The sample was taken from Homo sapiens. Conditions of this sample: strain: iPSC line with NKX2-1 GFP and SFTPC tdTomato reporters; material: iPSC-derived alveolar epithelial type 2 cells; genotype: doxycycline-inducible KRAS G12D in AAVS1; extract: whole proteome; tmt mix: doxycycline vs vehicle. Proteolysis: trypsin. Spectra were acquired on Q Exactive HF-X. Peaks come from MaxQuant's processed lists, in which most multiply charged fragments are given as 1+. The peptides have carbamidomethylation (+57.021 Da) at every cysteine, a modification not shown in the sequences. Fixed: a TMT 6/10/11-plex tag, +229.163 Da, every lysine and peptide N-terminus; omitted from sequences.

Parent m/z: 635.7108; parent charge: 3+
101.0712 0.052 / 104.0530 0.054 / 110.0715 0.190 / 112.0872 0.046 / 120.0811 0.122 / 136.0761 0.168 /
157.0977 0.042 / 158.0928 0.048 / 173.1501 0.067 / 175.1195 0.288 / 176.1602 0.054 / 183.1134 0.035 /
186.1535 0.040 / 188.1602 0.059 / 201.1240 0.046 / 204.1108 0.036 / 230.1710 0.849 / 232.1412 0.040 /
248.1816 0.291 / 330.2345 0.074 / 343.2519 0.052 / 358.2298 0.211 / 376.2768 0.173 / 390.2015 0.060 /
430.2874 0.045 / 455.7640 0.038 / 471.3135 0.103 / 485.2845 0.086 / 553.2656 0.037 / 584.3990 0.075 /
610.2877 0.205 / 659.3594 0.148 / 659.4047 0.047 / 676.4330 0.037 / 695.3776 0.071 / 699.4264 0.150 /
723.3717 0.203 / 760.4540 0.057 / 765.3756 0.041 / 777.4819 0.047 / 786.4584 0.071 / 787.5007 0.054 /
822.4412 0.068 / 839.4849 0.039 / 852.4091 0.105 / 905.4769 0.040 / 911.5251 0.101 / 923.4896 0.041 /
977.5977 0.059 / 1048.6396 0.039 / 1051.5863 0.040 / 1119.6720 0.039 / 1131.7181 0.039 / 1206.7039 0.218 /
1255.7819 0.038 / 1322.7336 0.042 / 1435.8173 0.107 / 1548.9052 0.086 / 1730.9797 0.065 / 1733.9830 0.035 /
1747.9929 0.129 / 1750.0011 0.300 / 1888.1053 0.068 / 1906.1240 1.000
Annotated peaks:
y1	175.1195
y4	676.4330
y5	777.4819
y7	977.5977
y8	1048.6396
y9	1119.6720
y10	1206.7039
b1	358.2298
b2	471.3135
b3	584.3990
b4	699.4264
b5	786.4584
y1-NH3	158.0928
y4-NH3	659.4047
y5-NH3	760.4540
b6-H2O	839.4849
a1	330.2345
immonium Q	101.0712
immonium R-NH3	112.0872
cleaved tag	230.1710
Sequence: QILDSAASLTGSKR
Reliability: 0.99
Share of listed intensity explained: 35%; Bond coverage: 10 of 13; Protein match: Proliferation marker protein Ki-67 (MKI67, P46013); Measured neutral mass: 1904.111 Da